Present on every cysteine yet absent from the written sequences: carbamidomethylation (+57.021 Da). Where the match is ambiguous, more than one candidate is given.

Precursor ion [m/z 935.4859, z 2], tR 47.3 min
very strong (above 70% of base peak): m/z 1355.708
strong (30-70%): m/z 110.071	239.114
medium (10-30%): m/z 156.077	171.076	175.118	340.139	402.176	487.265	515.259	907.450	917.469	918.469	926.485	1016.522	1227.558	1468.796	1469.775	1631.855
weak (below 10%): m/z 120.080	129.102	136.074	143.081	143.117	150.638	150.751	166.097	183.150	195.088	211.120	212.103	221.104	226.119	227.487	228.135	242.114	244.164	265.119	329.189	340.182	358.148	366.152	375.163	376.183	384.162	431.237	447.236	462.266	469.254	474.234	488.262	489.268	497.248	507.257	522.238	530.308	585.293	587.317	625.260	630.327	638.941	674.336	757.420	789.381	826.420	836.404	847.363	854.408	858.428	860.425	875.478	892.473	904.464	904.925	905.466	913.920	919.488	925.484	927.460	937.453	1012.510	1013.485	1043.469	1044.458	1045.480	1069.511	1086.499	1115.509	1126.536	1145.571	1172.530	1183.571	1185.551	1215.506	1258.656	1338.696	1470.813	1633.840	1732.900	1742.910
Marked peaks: y1 (175.118); y4 (431.237); y5 (530.308); y8 (917.469); y9 (1016.522); y10 (1145.571); y11 (1258.656); y12 (1355.708); y13 (1468.796); y14 (1631.855); y15 (1732.900); b2 (239.114); b3 (402.176); b4 (515.259); y12-NH3 (1338.696); b2-H2O (221.104); b3-H2O (384.162); b4-H2O (497.248); a2 (211.120); a4 (487.265); prec-H2O 2+ (926.485); internal-NI (228.135); internal-TY (265.119); imm. H (110.071); imm. Y (136.074)
Interpretation: HTYLPLEVCNIVAGQR
ID confidence: almost certain
Also possible: n/a
Mods: only the fixed ones; Elemental formula: C82H132N24O24S; Monoisotopic mass: 1868.9567 Da; Share of listed intensity explained: 51%; Neutral mass: 1868.957 Da

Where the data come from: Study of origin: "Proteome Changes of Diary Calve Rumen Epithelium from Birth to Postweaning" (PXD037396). Source species: Bos taurus. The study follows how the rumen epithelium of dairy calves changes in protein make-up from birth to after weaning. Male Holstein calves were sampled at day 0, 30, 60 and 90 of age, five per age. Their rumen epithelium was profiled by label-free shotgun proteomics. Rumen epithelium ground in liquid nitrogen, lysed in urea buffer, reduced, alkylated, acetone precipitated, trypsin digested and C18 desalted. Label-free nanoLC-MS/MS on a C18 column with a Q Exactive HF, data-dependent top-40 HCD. Sample details: strain: Holstein; material: rumen epithelium. Protease used: trypsin. Instrument: Q Exactive HF (fragmentation by HCD).